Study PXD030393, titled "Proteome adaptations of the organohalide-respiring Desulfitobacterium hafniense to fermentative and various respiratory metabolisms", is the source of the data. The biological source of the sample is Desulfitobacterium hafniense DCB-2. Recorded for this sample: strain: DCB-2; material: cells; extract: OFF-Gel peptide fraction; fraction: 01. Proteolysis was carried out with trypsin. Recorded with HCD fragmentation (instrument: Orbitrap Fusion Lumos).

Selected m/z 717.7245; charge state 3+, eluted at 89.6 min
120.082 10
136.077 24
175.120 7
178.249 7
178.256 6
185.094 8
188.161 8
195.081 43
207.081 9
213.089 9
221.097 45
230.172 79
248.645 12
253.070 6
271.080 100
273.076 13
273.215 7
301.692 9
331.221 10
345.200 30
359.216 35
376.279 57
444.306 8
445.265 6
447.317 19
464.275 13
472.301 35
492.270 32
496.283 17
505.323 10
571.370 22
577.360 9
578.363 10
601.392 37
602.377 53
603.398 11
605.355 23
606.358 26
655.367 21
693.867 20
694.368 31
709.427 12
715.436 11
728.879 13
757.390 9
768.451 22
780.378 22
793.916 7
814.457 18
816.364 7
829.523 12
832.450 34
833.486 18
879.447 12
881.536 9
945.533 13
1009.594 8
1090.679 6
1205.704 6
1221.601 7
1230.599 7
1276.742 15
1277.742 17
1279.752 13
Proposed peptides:
#1 [TMT6plex]-M[Oxidation]NVELIQYTPDPEK[TMT6plex] - 0.90
PTMs: a TMT 6/10/11-plex tag on the N-terminus, oxidation on M1 and a TMT 6/10/11-plex tag on K14; Elemental formula: C90[13C]8H157N19[15N]2O30S; Theoretical neutral mass: 2150.1335 Da; Mass error: +8.4 ppm; Share of listed intensity explained: 29%; Source protein: Flavin-dependent thymidylate synthase (thyX, B8G1U4); Position in protein: 1-14; Species: Desulfitobacterium hafniense; Residues the ladder does not order: M1-L5, Q7-T9, P10-D11
Labelled peaks:
  230.172 cleaved tag
  376.279 y1
  602.377 y3
  832.450 b5
  136.077 Y immonium
  768.451 b5-CH4SO
  655.367 b4-CH4SO
  814.457 y5
  945.533 b6
  505.323 y2
  881.536 b6-CH4SO
  301.692 y3²⁺
  1009.594 b7-CH4SO